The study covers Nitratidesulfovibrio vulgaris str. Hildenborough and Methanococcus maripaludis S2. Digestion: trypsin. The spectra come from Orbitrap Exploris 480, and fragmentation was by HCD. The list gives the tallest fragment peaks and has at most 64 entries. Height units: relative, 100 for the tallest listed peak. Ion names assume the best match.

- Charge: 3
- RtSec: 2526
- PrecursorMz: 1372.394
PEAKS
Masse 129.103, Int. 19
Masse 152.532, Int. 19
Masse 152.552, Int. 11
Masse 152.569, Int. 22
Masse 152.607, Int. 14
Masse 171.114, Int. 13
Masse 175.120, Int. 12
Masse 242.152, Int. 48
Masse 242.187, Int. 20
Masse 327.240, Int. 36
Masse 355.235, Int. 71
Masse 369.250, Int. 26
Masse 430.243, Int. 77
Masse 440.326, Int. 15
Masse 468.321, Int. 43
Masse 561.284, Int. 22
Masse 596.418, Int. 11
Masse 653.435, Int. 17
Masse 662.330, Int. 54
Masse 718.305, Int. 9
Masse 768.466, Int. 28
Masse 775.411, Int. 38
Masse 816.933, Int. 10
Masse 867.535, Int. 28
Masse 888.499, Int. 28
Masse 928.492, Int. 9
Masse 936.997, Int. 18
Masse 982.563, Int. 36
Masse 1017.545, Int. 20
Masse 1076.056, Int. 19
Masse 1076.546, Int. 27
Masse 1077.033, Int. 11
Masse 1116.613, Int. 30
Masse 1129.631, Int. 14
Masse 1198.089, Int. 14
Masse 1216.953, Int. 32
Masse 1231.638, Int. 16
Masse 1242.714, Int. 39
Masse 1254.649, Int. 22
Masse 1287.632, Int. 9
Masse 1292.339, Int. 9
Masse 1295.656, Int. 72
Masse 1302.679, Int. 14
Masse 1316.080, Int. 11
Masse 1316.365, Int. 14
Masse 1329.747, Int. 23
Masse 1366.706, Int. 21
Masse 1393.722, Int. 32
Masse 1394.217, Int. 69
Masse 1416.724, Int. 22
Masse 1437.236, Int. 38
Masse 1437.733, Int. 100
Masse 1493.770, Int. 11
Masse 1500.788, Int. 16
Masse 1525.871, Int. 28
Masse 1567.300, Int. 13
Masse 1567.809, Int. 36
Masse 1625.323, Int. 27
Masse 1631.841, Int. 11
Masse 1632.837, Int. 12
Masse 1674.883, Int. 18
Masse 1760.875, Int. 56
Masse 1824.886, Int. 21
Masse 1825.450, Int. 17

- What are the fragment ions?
  - y1 +R, 175.120
- y4 +PSA, 430.243
- y5 +M, 561.284
- y6 +T, 662.330
- y7 +I, 775.411
- y8 +L, 888.499
- y9 +E, 1017.545
- y10 +V, 1116.613
- y11 +D, 1231.638
- y12 +A, 1302.679
- y13 +N, 1416.724
- y15 +SK, 1631.841
- y17++ +QL, 936.997
- y19++ +YD, 1076.056
- y23++, 1295.656
- y25++ +PV, 1393.722
- y26++ +S, 1437.236
- y27++ +I, 1493.770
- y28++ +F, 1567.300
- b2 +VA, 171.114
- b3 +A, 242.152
- b4 +I, 355.235
- b5 +L, 468.321
- b6 +K, 596.418
- b7 +G, 653.435
- b8 +D, 768.466
- b9 +V, 867.535
- b10 +D, 982.563
- b11 +F, 1129.631
- b12 +I, 1242.714
- b13 +S, 1329.747
- b15 +PV, 1525.871
- y17-NH3++, 928.492
- a4, 327.240
- a5, 440.326
- prec-NH3+++, 1366.706
- internal-LK, 242.187
- internal-AAIL, 369.250
- internal-PVQDYD, 718.305
- y25++ M+1, 1394.217
- y26++ M+1, 1437.733
- y28++ M+1, 1567.809
- y15 M+1, 1632.837

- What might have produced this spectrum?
    VAAILKGDVDFISPVPVQDYDQLSKNADVELITMPSAR (confidence 0.99)

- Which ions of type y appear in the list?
  y1, y4, y5, y6, y7, y8, y9, y10, y11, y12, y13, y15, y17, y19, y23, y25, y26, y27 and y28.

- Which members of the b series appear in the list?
  b2, b3, b4, b5, b6, b7, b8, b9, b10, b11, b12, b13 and b15.

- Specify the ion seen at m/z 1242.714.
  That peak, m/z 1242.714, is b12: the first 12 residues (VAAILKGDVDFI), charge 1+.